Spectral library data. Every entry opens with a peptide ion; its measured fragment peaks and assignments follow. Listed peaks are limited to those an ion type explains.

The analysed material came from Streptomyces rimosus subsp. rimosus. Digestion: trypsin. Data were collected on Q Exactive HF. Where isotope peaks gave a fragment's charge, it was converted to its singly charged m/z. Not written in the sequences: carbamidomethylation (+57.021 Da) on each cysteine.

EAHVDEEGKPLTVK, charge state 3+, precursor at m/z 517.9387
1422.770 <4> = y13
1351.726 <13> = y12
1214.666 <10> = y11
1115.604 <7> = y10
982.568 <3> = y9-H2O
977.443 <3> = b9-H2O
871.530 <5> = y8
867.350 <5> = b8
853.519 <4> = y8-H2O
849.339 <8> = b8-H2O
810.325 <4> = b7
792.317 <7> = b7-H2O
742.484 <12> = y7
681.285 <6> = b6
676.362 <3> = y12++
663.275 <12> = b6-H2O
557.368 <77> = y5
552.244 <8> = b5
539.357 <6> = y5-H2O
534.233 <15> = b5-H2O
481.206 <3> = int(HVDE)
460.315 <6> = y4
437.217 <7> = b4
419.205 <11> = b4-H2O
411.261 <4> = int(PLTV)
409.223 <2> = a4
352.163 <4> = int(HVD)
347.231 <13> = y3
338.147 <24> = b3
320.136 <22> = b3-H2O
312.193 <16> = int(PLT)
294.183 <11> = int(PLT-H2O)
246.181 <6> = y2
201.088 <2> = b2
183.077 <3> = b2-H2O
173.093 <10> = a2
147.113 <41> = y1
130.087 <31> = y1-NH3
129.103 <100> = y1-H2O
110.072 <32> = immonium H
Confidence: secure, 99%

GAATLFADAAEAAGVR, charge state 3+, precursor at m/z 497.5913
930.460 <16> = y10
859.427 <20> = y9
744.394 <10> = y8
673.362 <26> = y7
602.327 <48> = y6
473.285 <66> = y5
402.247 <43> = y4
334.140 <9> = int(FAD)
331.208 <30> = y3
283.141 <19> = b4-H2O
228.134 <23> = int(AGV)
200.103 <18> = b3
175.119 <100> = y1
158.093 <14> = y1-NH3
157.109 <9> = y1-H2O
129.066 <32> = b2
120.081 <97> = immonium F
112.087 <19> = immonium R-NH3
Confidence: secure, 99%

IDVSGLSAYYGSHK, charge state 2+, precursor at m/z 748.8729
1383.656 <13> = y13
1365.647 <1> = y13-H2O
1268.629 <22> = y12
1250.610 <2> = y12-H2O
1169.560 <90> = y11
1151.549 <13> = y11-H2O
1082.528 <53> = y10
1064.521 <7> = y10-H2O
1025.506 <21> = y9
912.422 <100> = y8
894.413 <10> = y8-H2O
825.390 <33> = y7
807.379 <2> = y7-H2O
754.352 <31> = y6
736.341 <4> = y6-H2O
692.332 <2> = y13++
591.290 <30> = y5
573.282 <3> = y5-H2O
472.242 <14> = b5
454.230 <5> = b5-H2O
444.246 <8> = a5
428.226 <24> = y4
415.217 <7> = b4
410.215 <3> = y4-H2O
397.207 <6> = b4-H2O
371.202 <8> = y3
359.157 <8> = int(DVSG)
345.177 <3> = int(SGLS)
328.188 <13> = b3
302.135 <7> = int(DVS)
300.191 <3> = a3
284.172 <17> = y2
284.125 <4> = int(DVS-H2O)
266.162 <8> = y2-H2O
258.145 <9> = int(SGL)
244.130 <6> = int(VSG)
240.135 <3> = int(SGL-H2O)
229.119 <66> = b2
226.120 <5> = int(VSG-H2O)
225.099 <3> = int(SH)
215.103 <7> = int(DV)
201.124 <20> = a2
187.108 <20> = int(VS)
171.113 <2> = int(GL)
159.113 <4> = int(VS-CO)
147.113 <5> = y1
143.118 <3> = int(GL-CO)
136.076 <2> = immonium Y
130.087 <3> = y1-NH3
129.103 <4> = y1-H2O
110.072 <9> = immonium H
Confidence: secure, 99%